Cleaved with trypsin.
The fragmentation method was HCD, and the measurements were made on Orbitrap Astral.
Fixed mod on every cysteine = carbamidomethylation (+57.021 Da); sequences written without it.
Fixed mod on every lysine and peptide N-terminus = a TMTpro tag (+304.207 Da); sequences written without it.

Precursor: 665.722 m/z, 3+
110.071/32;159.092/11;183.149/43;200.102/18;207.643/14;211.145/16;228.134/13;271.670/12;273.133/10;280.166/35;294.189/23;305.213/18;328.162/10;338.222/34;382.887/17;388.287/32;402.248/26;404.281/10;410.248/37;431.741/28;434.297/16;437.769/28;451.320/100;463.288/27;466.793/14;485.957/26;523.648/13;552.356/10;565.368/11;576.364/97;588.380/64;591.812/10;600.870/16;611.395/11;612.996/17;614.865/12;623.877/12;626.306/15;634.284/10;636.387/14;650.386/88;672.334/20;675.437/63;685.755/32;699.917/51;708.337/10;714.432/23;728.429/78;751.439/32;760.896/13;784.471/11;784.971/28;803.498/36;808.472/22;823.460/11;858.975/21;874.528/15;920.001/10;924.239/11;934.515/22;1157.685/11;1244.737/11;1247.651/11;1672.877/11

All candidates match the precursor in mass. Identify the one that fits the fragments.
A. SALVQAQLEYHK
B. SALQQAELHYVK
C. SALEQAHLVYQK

Option A.

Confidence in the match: confident, 99%
Ion assignments: {"imm. H": 110.071, "intact tag": 305.213, "internal QAQ": 328.162, "y4-H2O^2+": 431.741, "y1-NH3": 434.297, "y1": 451.320, "b2": 463.288, "b3": 576.364, "y2": 588.380, "b4": 675.437, "y3": 751.439, "b5": 803.498, "b6": 874.528, "b9": 1244.737}